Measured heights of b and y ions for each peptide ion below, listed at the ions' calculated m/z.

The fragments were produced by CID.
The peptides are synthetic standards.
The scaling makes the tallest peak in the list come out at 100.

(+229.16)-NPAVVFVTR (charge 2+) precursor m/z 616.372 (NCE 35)
<peaks>
[175.119]=2 = y1
[276.167]=1 = y2
[344.213]=47 = b1
[375.235]=2 = y3
[441.266]=2 = b2
[512.303]=15 = b3
[522.303]=4 = y4
[611.371]=4 = b4
[621.372]=3 = y5
[710.440]=29 = b5
[720.440]=6 = y6
[791.477]=3 = y7
[857.508]=19 = b6
[888.530]=100 = y8
[956.577]=13 = b7
[1057.624]=10 = b8
</peaks>

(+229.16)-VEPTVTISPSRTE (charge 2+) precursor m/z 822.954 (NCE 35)
<peaks>
[329.239]=17 = b1
[405.209]=1 = y3
[458.281]=47 = b2
[492.241]=2 = y4
[555.334]=2 = b3
[589.294]=11 = y5
[656.382]=12 = b4
[658.838]=5 = y12++
[676.326]=19 = y6
[698.904]=23 = b11++
[749.427]=20 = b12++
[755.450]=13 = b5
[789.410]=7 = y7
[856.498]=14 = b6
[890.458]=18 = y8
[969.582]=14 = b7
[989.526]=5 = y9
[1056.614]=21 = b8
[1090.574]=3 = y10
[1187.627]=100 = y11
[1240.699]=2 = b10
[1316.669]=30 = y12
</peaks>

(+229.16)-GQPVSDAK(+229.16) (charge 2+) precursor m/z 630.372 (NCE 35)
<peaks>
[287.192]=7 = b1
[376.276]=11 = y1
[415.250]=41 = b2
[423.250]=2 = y6++
[447.313]=100 = y2
[487.279]=2 = y7++
[512.303]=2 = b3
[562.340]=7 = y3
[611.371]=12 = b4
[649.372]=7 = y4
[698.403]=4 = b5
[748.440]=2 = y5
[813.430]=92 = b6
[845.493]=60 = y6
[884.468]=5 = b7
[973.552]=2 = y7
</peaks>

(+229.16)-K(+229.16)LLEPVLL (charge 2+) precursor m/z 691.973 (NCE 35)
<peaks>
[245.186]=2 = y2
[441.307]=6 = y4
[471.823]=36 = b4++
[520.349]=17 = b5++
[569.884]=68 = b6++
[570.350]=25 = y5
[587.428]=3 = b1
[626.426]=100 = b7++
[700.512]=1 = b2
[813.596]=6 = b3
[942.639]=25 = b4
[1138.760]=3 = b6
</peaks>

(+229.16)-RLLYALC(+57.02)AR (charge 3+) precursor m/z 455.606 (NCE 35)
<peaks>
[175.119]=22 = y1
[193.639]=15 = b1++
[203.597]=2 = y3++
[246.156]=9 = y2
[250.181]=9 = b2++
[260.139]=4 = y4++
[295.658]=2 = y5++
[306.723]=11 = b3++
[377.189]=6 = y6++
[386.271]=8 = b1
[388.255]=20 = b4++
[406.187]=53 = y3
[423.774]=29 = b5++
[433.731]=7 = y7++
[480.316]=37 = b6++
[490.273]=2 = y8++
[499.355]=3 = b2
[519.271]=67 = y4
[560.331]=96 = b7++
[590.308]=78 = y5
[595.849]=100 = b8++
[612.439]=5 = b3
[753.371]=32 = y6
[775.503]=4 = b4
[846.540]=6 = b5
[866.455]=6 = y7
[959.624]=5 = b6
[979.539]=4 = y8
</peaks>

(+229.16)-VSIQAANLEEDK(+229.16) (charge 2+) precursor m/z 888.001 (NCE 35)
<peaks>
[329.239]=26 = b1
[376.276]=100 = y1
[416.271]=39 = b2
[491.303]=23 = y2
[529.355]=33 = b3
[559.798]=1 = y8++
[620.345]=42 = y3
[657.413]=73 = b4
[728.450]=61 = b5
[749.388]=37 = y4
[799.488]=47 = b6
[862.472]=28 = y5
[913.530]=31 = b7
[976.515]=51 = y6
[1026.615]=34 = b8
[1047.552]=59 = y7
[1118.589]=72 = y8
[1155.657]=37 = b9
[1246.648]=43 = y9
[1284.700]=24 = b10
[1359.732]=17 = y10
[1399.727]=95 = b11
[1446.764]=66 = y11
</peaks>

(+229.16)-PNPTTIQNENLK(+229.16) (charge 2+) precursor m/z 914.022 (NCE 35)
<peaks>
[327.223]=4 = b1
[376.276]=96 = y1
[441.266]=67 = b2
[489.360]=35 = y2
[538.319]=7 = b3
[544.319]=4 = y7++
[603.403]=72 = y3
[639.366]=22 = b4
[645.367]=17 = y9++
[693.893]=22 = y10++
[732.445]=37 = y4
[740.414]=46 = b5
[750.915]=4 = y11++
[846.488]=46 = y5
[853.498]=61 = b6
[974.547]=50 = y6
[981.557]=41 = b7
[1087.631]=50 = y7
[1095.600]=28 = b8
[1188.679]=17 = y8
[1224.642]=61 = b9
[1289.726]=22 = y9
[1338.685]=30 = b10
[1386.779]=100 = y10
[1451.769]=57 = b11
[1500.822]=11 = y11
</peaks>

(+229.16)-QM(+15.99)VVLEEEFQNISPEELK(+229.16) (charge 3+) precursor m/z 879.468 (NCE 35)
<peaks>
[376.276]=20 = y1
[466.269]=5 = y6++
[489.360]=10 = y2
[604.333]=3 = b3
[618.402]=5 = y3
[643.861]=3 = y9++
[703.401]=10 = b4
[747.445]=3 = y4
[781.917]=3 = y11++
[816.485]=13 = b5
[844.498]=52 = y5
[846.438]=8 = y12++
[910.959]=2 = y13++
[931.530]=100 = y6
[945.528]=8 = b6
[967.501]=2 = y14++
[1017.036]=2 = y15++
[1044.614]=8 = y7
[1074.570]=8 = b7
[1158.657]=5 = y8
[1203.613]=8 = b8
[1286.715]=2 = y9
[1350.681]=5 = b9
[1478.740]=3 = b10
[1705.867]=5 = b12
[1792.899]=2 = b13
</peaks>

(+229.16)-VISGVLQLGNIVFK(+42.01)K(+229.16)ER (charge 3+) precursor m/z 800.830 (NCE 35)
<peaks>
[304.162]=3 = y2
[329.239]=22 = b1
[416.266]=7 = y4++
[442.323]=21 = b2
[489.800]=2 = y5++
[529.355]=13 = b3
[539.335]=7 = y6++
[586.376]=23 = b4
[595.877]=10 = y7++
[652.898]=5 = y8++
[661.419]=13 = y3
[681.409]=19 = y9++
[685.445]=84 = b5
[737.951]=25 = y10++
[831.525]=9 = y4
[858.522]=7 = y12++
[908.056]=6 = y13++
[926.587]=34 = b7
[936.567]=33 = y14++
[978.593]=26 = y5
[980.083]=70 = y15++
[1036.625]=100 = y16++
[1039.671]=18 = b8
[1049.164]=7 = b15++
[1077.662]=40 = y6
[1096.693]=5 = b9
[1113.685]=63 = b16++
[1190.746]=12 = y7
[1210.736]=10 = b10
[1304.789]=4 = y8
[1323.820]=3 = b11
[1361.810]=19 = y9
[1422.888]=2 = b12
[1474.894]=5 = y10
[1602.953]=1 = y11
</peaks>

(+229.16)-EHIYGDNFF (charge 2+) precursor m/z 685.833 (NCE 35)
<peaks>
[313.155]=3 = y2
[359.213]=2 = b1
[386.713]=3 = b4++
[415.224]=2 = b5++
[427.198]=1 = y3
[472.737]=15 = b6++
[496.272]=11 = b2
[529.759]=100 = b7++
[599.246]=2 = y5
[603.293]=80 = b8++
[609.356]=31 = b3
[762.309]=12 = y6
[772.419]=24 = b4
[829.441]=4 = b5
[875.393]=2 = y7
[944.468]=12 = b6
[1058.510]=7 = b7
</peaks>

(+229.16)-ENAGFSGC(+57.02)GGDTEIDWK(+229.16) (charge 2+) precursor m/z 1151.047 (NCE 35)
<peaks>
[359.213]=4 = b1
[376.276]=9 = y1
[473.256]=8 = b2
[544.293]=8 = b3
[562.355]=100 = y2
[601.314]=9 = b4
[677.382]=15 = y3
[748.383]=14 = b5
[790.466]=12 = y4
[835.415]=11 = b6
[892.436]=7 = b7
[919.509]=5 = y5
[1020.556]=47 = y6
[1052.467]=10 = b8
[1109.488]=7 = b9
[1135.583]=4 = y7
[1166.510]=3 = b10
[1192.605]=5 = y8
[1249.626]=11 = y9
[1281.537]=50 = b11
[1382.584]=4 = b12
[1409.657]=4 = y10
[1466.678]=15 = y11
[1511.627]=16 = b13
[1553.710]=17 = y12
[1624.711]=12 = b14
[1700.779]=4 = y13
[1739.738]=98 = b15
[1757.800]=11 = y14
[1828.837]=2 = y15
[1925.817]=7 = b16
[1942.880]=4 = y16
</peaks>

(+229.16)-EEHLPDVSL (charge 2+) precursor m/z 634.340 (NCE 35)
<peaks>
[219.134]=1 = y2
[318.202]=1 = y3
[359.213]=2 = b1
[369.703]=10 = b4++
[418.229]=2 = b5++
[475.743]=62 = b6++
[488.255]=4 = b2
[525.277]=76 = b7++
[530.282]=44 = y5
[568.793]=16 = b8++
[625.314]=22 = b3
[643.366]=5 = y6
[738.398]=100 = b4
[950.478]=3 = b6
[1049.547]=2 = b7
</peaks>

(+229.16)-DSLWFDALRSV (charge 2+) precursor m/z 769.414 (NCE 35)
<peaks>
[345.197]=11 = b1
[361.219]=1 = y3
[404.222]=3 = y7++
[432.229]=8 = b2
[474.303]=1 = y4
[545.341]=84 = y5
[660.367]=6 = y6
[667.359]=30 = b9++
[710.875]=9 = b10++
[731.393]=18 = b4
[807.436]=8 = y7
[878.461]=8 = b5
[993.515]=100 = y8
[1064.525]=11 = b7
[1106.599]=5 = y9
[1177.609]=6 = b8
[1193.631]=16 = y10
</peaks>

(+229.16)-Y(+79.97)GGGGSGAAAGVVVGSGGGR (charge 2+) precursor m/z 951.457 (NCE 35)
<peaks>
[289.162]=3 = y3
[346.183]=9 = y4
[433.215]=11 = y5
[473.200]=36 = b1
[490.237]=66 = y6
[530.221]=12 = b2
[557.802]=1 = y14++
[587.243]=14 = b3
[589.305]=64 = y7
[601.318]=2 = y15++
[629.829]=2 = y16++
[644.264]=21 = b4
[658.339]=3 = y17++
[686.850]=2 = y18++
[688.374]=85 = y8
[701.286]=20 = b5
[715.361]=2 = y19++
[787.442]=21 = y9
[788.318]=16 = b6
[844.464]=90 = y10
[845.339]=49 = b7
[915.501]=100 = y11
[916.376]=83 = b8
[986.538]=64 = y12
[987.413]=86 = b9
[1057.575]=28 = y13
[1058.451]=63 = b10
[1114.596]=46 = y14
[1115.472]=44 = b11
[1201.628]=20 = y15
[1214.540]=68 = b12
[1258.650]=20 = y16
[1313.609]=68 = b13
[1315.671]=23 = y17
[1372.693]=14 = y18
[1412.677]=74 = b14
[1429.714]=51 = y19
[1469.699]=13 = b15
[1556.731]=3 = b16
[1613.752]=4 = b17
[1670.774]=4 = b18
[1727.795]=12 = b19
</peaks>